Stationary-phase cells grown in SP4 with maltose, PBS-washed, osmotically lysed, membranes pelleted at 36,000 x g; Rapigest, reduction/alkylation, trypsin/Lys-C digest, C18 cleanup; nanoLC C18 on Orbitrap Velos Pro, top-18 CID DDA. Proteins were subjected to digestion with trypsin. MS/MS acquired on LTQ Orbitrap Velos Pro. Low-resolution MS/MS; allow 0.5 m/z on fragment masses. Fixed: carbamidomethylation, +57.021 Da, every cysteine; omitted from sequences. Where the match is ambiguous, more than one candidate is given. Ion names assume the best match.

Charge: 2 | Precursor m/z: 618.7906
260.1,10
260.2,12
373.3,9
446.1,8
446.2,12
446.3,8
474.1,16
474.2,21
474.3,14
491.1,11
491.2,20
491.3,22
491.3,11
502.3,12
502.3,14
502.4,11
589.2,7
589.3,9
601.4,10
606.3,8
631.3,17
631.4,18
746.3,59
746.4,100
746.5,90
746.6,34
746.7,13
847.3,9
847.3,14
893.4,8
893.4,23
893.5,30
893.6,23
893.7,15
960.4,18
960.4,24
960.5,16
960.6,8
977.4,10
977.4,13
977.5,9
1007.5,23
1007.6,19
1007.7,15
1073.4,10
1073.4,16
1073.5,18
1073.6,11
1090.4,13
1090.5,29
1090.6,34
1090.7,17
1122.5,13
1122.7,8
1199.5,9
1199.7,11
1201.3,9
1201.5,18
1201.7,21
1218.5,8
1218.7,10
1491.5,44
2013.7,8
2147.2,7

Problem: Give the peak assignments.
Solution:
mz,ion
260.2,y2
373.3,y3
474.2,b5-NH3
491.3,b5
502.3,y4
589.3,b6-NH3
606.3,b6
631.4,y5
746.4,y6
847.3,b8-NH3
893.5,y7
960.4,b9-NH3
977.4,b9
1007.5,y8
1073.5,b10-NH3
1090.6,b10
1122.5,y9

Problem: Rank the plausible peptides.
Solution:
  GGDNFDEEIIK	0.99

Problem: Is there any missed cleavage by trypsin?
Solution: Missed cleavages: none.

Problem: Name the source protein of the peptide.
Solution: Chaperone protein DnaK (dnaK, Q6MT06, Mycoplasma mycoides), residues 200 to 210.

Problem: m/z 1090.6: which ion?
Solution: m/z 1090.6 = b10; the first 10 residues (GGDNFDEEII), charge 1+.